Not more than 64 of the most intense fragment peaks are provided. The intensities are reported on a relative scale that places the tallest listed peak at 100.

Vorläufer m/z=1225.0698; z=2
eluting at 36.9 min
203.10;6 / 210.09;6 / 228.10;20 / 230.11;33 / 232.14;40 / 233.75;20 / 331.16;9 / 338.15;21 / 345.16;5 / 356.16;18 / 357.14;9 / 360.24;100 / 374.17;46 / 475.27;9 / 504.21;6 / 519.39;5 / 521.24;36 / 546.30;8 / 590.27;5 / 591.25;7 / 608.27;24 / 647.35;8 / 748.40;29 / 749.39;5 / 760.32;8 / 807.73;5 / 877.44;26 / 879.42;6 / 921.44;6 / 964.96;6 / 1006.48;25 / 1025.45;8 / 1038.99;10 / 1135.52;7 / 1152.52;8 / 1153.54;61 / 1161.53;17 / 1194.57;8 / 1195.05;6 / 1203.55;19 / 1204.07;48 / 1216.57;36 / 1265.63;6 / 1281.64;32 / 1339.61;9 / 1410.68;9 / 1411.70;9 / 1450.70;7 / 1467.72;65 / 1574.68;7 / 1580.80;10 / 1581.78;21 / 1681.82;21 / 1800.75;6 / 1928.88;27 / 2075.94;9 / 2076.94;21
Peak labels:
  203.10 TT internal
  228.10 b2-H2O
  230.11 TQ internal
  356.16 b3-H2O
  357.14 b3-NH3
  360.24 y3
  374.17 b3
  475.27 y4
  504.21 b4-NH3
  521.24 b4
  546.30 y5
  591.25 b5-NH3
  608.27 b5
  647.35 y6
  748.40 y7
  877.44 y8
  921.44 y16++
  964.96 y17++
  1006.48 y9
  1135.52 y10-H2O
  1153.54 y10
  1216.57 prec-NH3++
  1281.64 y11
  1410.68 y12
  1450.70 y13-NH3
  1467.72 y13
  1580.80 y14
  1681.82 y15
  1928.88 y17
  2075.94 y18
  2076.94 y18 isotope
Leading candidate: [+43.0058]-TTQFSC[+57.0215]TLGEKFEETTADGRK
Probability: 0.99
Modified residues: carbamylation on the N-terminus and carbamidomethylation on C6
Theoretical neutral mass: 2448.1227 Da
Precursor error: +1.0 ppm
Protein match: Fatty acid-binding protein 5 (FABP5, Q01469)
Position in protein: 62-82
Precursor neutral mass: 2448.125 Da

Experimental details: The sample originates from Homo sapiens. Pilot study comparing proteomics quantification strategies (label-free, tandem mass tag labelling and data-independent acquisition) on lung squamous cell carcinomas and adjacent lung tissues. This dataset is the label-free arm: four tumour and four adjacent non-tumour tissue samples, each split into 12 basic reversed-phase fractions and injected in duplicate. Sample conditions: material: lung tissue; clinical group: lung squamous cell carcinoma tumor; method: label-free LC-MS/MS, Q Exactive, basic reversed-phase fractionation; fraction: bRPLC fraction 02. The proteins were cleaved with trypsin. The fragments were produced by HCD.